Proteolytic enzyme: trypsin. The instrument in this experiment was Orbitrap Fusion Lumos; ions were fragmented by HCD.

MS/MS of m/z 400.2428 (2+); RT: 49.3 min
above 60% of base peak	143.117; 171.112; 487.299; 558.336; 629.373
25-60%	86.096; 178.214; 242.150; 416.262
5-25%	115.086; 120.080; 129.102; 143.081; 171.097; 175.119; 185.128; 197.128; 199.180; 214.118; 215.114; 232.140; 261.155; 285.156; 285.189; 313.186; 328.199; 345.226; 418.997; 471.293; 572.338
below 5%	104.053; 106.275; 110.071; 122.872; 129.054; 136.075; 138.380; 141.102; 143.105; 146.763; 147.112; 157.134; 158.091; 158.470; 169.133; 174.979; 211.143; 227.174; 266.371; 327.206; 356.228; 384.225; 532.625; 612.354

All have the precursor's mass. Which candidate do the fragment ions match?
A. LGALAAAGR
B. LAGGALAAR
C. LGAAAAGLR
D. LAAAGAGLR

Option C: LGAAAAGLR.

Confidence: almost certain
Fragment ions:
143.117: a2
629.373: y7
487.299: y5
558.336: y6
171.112: b2
416.262: y4
86.096: imm. L/I
242.150: b3
175.119: y1
143.081: int(AA)
345.226: y3
115.086: int(AA-CO)
285.156: int(AAAA)
214.118: int(AAA)
328.199: y3-NH3
313.186: b4
384.225: b5
356.228: a5
158.091: y1-NH3